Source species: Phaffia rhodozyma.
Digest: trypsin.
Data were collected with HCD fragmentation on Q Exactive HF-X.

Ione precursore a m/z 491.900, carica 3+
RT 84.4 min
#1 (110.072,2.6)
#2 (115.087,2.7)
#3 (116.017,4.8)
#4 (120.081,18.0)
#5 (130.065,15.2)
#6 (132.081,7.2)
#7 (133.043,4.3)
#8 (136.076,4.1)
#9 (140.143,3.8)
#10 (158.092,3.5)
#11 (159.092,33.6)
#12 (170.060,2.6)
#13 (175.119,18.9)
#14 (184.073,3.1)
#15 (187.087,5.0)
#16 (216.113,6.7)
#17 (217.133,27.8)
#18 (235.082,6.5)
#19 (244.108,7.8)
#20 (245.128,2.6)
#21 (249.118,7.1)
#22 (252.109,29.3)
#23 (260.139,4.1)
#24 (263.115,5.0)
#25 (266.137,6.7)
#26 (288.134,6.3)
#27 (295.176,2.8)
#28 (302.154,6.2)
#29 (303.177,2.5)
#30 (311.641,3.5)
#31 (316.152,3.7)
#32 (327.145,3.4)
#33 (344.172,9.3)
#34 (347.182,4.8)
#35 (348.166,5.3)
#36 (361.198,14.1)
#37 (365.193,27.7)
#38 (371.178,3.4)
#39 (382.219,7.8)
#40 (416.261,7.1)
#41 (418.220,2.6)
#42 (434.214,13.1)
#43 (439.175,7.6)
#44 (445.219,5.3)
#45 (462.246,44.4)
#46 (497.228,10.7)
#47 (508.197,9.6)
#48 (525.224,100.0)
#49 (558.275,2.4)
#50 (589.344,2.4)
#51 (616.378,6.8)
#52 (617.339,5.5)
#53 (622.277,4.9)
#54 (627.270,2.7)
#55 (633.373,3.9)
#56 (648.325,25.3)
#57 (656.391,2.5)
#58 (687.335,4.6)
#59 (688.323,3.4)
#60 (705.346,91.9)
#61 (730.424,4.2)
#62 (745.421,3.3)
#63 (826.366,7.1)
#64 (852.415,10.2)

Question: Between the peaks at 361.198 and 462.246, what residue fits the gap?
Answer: Between the peaks lies a gap of 101.048, matching threonine (T), for which the residue mass is 101.048.

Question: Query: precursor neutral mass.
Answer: The calculation (m/z − 1.00728) × 3 returns 1472.678 Da.

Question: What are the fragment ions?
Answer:
175.119,y_1 +R
361.198,y_2 +W
462.246,y_3 +T
648.325,y_4 +W
705.346,y_5 +G
852.415,y_6 +F
252.109,b_2 +NH
365.193,b_3 +L
525.224,b_4 +C[+57.0215]
263.115,b_4^2
622.277,b_5 +P
311.641,b_5^2
826.366,b_7 +FG
158.092,y_1-17
344.172,y_2-17
445.219,y_3-17
316.152,y_4-17^2
687.335,y_5-18
688.323,y_5-17
235.082,b_2-17
347.182,b_3-18
348.166,b_3-17
508.197,b_4-17
497.228,a_4
216.113,int. GW-28
217.133,int. PF-28
244.108,int. GW
245.128,int. PF
260.139,int. WT-28
288.134,int. WT
371.178,int. LC[+57.0215]P
110.072,immonium H
120.081,immonium F
133.043,immonium C(cam)
159.092,immonium W

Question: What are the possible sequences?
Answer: NHLC[+57.0215]PFGWTWR
Confidence: very strong, 99%

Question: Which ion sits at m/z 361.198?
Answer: m/z 361.198 is due to y_2, that is, the last 2 residues (WR), charge 1+.

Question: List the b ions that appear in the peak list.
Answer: b2, b3, b4, b5 and b7.

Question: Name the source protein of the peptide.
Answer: Protein CPL1-like domain-containing protein (A0A0F7SPT3), residues 100 to 110.

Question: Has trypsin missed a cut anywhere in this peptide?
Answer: Zero missed sites.